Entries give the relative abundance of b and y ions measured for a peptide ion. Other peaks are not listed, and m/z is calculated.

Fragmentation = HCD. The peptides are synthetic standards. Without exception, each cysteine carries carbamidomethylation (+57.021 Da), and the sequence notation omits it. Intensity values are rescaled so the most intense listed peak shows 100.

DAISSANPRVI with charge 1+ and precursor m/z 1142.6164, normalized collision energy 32
1027.5895 (100)(y(10)) 1011.5218 (9)(b(10)) 956.5524 (2)(y(9)) 912.4534 (19)(b(9)) 843.4683 (3)(y(8))
756.4363 (4)(y(7)) 669.4042 (6)(y(6)) 659.2995 (6)(b(7)) 598.3671 (6)(y(5)) 545.2566 (4)(b(6))
484.3242 (39)(y(4)) 387.1874 (5)(b(4)) 300.1554 (8)(b(3))

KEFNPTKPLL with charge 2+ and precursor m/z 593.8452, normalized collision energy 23
1058.5880 (31)(y(9)) 929.5455 (39)(y(8)) 845.4516 (100)(b(7)) 782.4771 (14)(y(7)) 717.3566 (15)(b(6))
668.4341 (54)(y(6)) 616.3090 (3)(b(5)) 571.3813 (3)(y(5)) 528.2979 (90)(b(9)^2) 519.2562 (26)(b(4))
471.7558 (12)(b(8)^2) 470.3337 (7)(y(4)) 405.2133 (11)(b(3)) 342.2387 (91)(y(3)) 258.1448 (8)(b(2))
245.1860 (4)(y(2))

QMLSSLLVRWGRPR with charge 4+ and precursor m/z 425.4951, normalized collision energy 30
720.4333 (7)(y(12)^2) 663.8913 (43)(y(11)^2) 620.3753 (28)(y(10)^2) 576.8593 (10)(y(9)^2) 524.3048 (6)(y(13)^3)
520.3173 (15)(y(8)^2) 508.9538 (3)(b(13)^3) 480.6246 (36)(y(12)^3) 463.7752 (7)(y(7)^2) 442.9300 (100)(y(11)^3)
413.9193 (23)(y(10)^3) 384.9086 (8)(y(9)^3) 347.2139 (4)(y(8)^3) 272.1717 (5)(y(2)) 175.1190 (22)(y(1))

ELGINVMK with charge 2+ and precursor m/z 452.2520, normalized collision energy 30
774.4542 (3)(y(7)) 661.3702 (100)(y(6)) 604.3487 (9)(y(5)) 491.2646 (70)(y(4)) 387.7307 (1)(y(7)^2)
377.2217 (13)(y(3)) 331.1887 (1)(y(6)^2) 302.6780 (1)(y(5)^2) 278.1533 (37)(y(2)) 243.1339 (18)(b(2))
147.1128 (22)(y(1))

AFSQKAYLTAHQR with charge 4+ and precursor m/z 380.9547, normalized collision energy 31
1087.6007 (2)(y(9)) 959.5057 (20)(y(8)) 888.4686 (22)(y(7)) 725.4053 (33)(y(6)) 651.8493 (5)(y(11)^2)
633.3355 (2)(b(6)) 612.3212 (100)(y(5)) 608.3333 (2)(y(10)^2) 562.2984 (5)(b(5)) 544.3040 (39)(y(9)^2)
511.2736 (69)(y(4)) 483.9247 (5)(y(12)^3) 480.2565 (21)(y(8)^2) 444.7379 (19)(y(7)^2) 440.2365 (67)(y(3))
434.9019 (22)(y(11)^3) 363.2063 (26)(y(6)^2) 363.2051 (26)(y(9)^3) 306.6642 (20)(y(5)^2) 303.1775 (33)(y(2))
256.1404 (17)(y(4)^2) 220.6219 (37)(y(3)^2) 219.1128 (14)(b(2)) 175.1190 (41)(y(1))

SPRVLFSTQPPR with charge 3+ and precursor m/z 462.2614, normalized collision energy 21
1016.5524 (4)(b(9)) 888.4938 (9)(b(8)) 832.4312 (3)(y(7)) 787.4461 (18)(b(7)) 700.4141 (28)(b(6))
685.3628 (14)(y(6)) 598.3307 (12)(y(5)) 553.3456 (24)(b(5)) 508.7798 (8)(b(9)^2) 497.2831 (29)(y(4))
444.7505 (6)(b(8)^2) 440.2616 (4)(b(4)) 416.7192 (1)(y(7)^2) 394.2267 (7)(b(7)^2) 369.2245 (100)(y(3))
350.7107 (8)(b(6)^2) 343.1850 (2)(y(6)^2) 299.6690 (7)(y(5)^2) 277.1765 (3)(b(5)^2) 272.1717 (3)(y(2))
249.1452 (1)(y(4)^2) 185.1159 (11)(y(3)^2) 185.0921 (1)(b(2)) 175.1190 (7)(y(1))

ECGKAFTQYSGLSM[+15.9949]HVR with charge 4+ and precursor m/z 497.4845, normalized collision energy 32
1065.5146 (5)(y(9)) 902.4512 (23)(y(8)) 815.4193 (31)(y(7)) 645.3137 (72)(y(5)) 619.9626 (9)(y(16)^3)
566.6191 (11)(y(15)^3) 558.2817 (27)(y(4)) 533.2609 (65)(y(9)^2) 451.7293 (100)(y(8)^2) 411.2463 (34)(y(3))
408.2133 (48)(y(7)^2) 379.7025 (15)(y(6)^2) 355.8430 (6)(y(9)^3) 323.1605 (26)(y(5)^2) 290.0805 (7)(b(2))
274.1874 (23)(y(2)) 206.1268 (9)(y(3)^2) 175.1190 (58)(y(1))

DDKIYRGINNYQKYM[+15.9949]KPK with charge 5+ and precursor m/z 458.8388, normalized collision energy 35
810.4542 (4)(y(6)) 682.3593 (14)(y(5)) 595.3016 (21)(b(10)^2) 551.2917 (13)(y(8)^2) 538.2802 (25)(b(9)^2)
519.2960 (15)(y(4)) 481.2587 (15)(b(8)^2) 472.2402 (12)(b(4)) 469.7600 (13)(y(7)^2) 424.7167 (7)(b(7)^2)
405.7307 (19)(y(6)^2) 396.2060 (4)(b(6)^2) 372.2605 (10)(y(3)) 367.8636 (2)(y(8)^3) 359.1561 (7)(b(3))
341.6833 (5)(y(5)^2) 244.1656 (46)(y(2)) 231.0612 (8)(b(2)) 147.1128 (100)(y(1))

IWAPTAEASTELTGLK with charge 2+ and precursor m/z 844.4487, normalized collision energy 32
1574.8060 (1)(y(15)) 1428.7006 (1)(b(14)) 1388.7268 (31)(y(14)) 1317.6897 (77)(y(13)) 1220.6368 (23)(y(12))
1119.5892 (31)(y(11)) 1048.5521 (26)(y(10)) 927.4570 (1)(b(9)) 919.5095 (33)(y(9)) 848.4724 (28)(y(8))
761.4404 (11)(y(7)) 694.8670 (9)(y(14)^2) 660.3926 (8)(y(6)) 659.3484 (55)(y(13)^2) 569.3082 (1)(b(5))
560.2982 (1)(y(11)^2) 531.3501 (13)(y(5)) 524.7797 (1)(y(10)^2) 468.2605 (2)(b(4)) 418.2660 (15)(y(4))
371.2078 (22)(b(3)) 317.2183 (10)(y(3)) 300.1707 (100)(b(2)) 260.1969 (2)(y(2)) 147.1128 (7)(y(1))

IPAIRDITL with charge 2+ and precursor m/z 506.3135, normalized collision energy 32
898.5356 (76)(y(8)) 880.5251 (9)(b(8)) 801.4828 (67)(y(7)) 779.4774 (4)(b(7)) 730.4457 (24)(y(6))
666.3933 (28)(b(6)) 617.3617 (8)(y(5)) 449.7715 (100)(y(8)^2) 440.7662 (8)(b(8)^2) 390.2423 (1)(b(7)^2)
333.7003 (15)(b(6)^2) 282.1812 (3)(b(3)) 233.1496 (18)(y(2)) 211.1441 (8)(b(2)) 132.1019 (21)(y(1))